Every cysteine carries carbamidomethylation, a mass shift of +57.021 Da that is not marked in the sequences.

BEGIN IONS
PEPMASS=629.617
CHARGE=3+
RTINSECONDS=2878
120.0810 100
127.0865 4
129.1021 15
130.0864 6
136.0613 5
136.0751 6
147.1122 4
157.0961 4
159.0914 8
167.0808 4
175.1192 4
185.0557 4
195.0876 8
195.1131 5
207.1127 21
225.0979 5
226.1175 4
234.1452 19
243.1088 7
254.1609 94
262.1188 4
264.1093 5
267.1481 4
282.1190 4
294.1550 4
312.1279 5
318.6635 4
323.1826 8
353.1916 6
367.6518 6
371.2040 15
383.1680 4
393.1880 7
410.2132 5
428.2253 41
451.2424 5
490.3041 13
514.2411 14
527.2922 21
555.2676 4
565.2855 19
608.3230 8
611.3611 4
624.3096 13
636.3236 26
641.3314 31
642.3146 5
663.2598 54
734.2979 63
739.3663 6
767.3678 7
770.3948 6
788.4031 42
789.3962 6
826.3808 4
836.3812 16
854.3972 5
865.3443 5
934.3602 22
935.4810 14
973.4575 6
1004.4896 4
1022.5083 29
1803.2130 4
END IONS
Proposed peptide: RPS(+79.97)QNAMSFFNVGHSK 99%
PTMs: phosphorylation on S3; Calculated monoisotopic mass: 1885.8295 Da; Bonds covered: 12 of 15; Protein: Oxysterol-binding protein-related protein 11 (Osbpl11, Q8CI95); Position in protein: 192-207; Measured neutral mass: 1885.829 Da; Order not fixed by the main ion series: R1-P2, S3-N5
Peak labels:
147.1122,y1
234.1452,y2
371.2040,y3
428.2253,y4
527.2922,y5
641.3314,y6
788.4031,y7
935.4810,y8
1022.5083,y9
254.1609,b2
663.2598,b5
734.2979,b6
367.6518,b6++
865.3443,b7
129.1021,y1-H2O
130.0864,y1-NH3
353.1916,y3-H2O
410.2132,y4-H2O
624.3096,y6-NH3
770.3948,y7-H2O
1004.4896,y9-H2O
323.1826,b3-H3PO4
451.2424,b4-H3PO4
565.2855,b5-H3PO4
636.3236,b6-H3PO4
318.6635,b6-H3PO4++
767.3678,b7-H3PO4
854.3972,b8-H3PO4
934.3602,b8-H2O
157.0961,internal-VG
195.0876,internal-GH
225.0979,internal-HS
243.1088,internal-QN
262.1188,internal-FN
264.1093,internal-GHS-H2O
282.1190,internal-GHS
294.1550,internal-VGH
120.0810,imm. F

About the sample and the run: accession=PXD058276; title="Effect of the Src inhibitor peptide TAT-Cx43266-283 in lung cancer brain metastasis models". The sample is from Mus musculus. Enzymatic digestion was performed using trypsin. These spectra were measured on Q Exactive.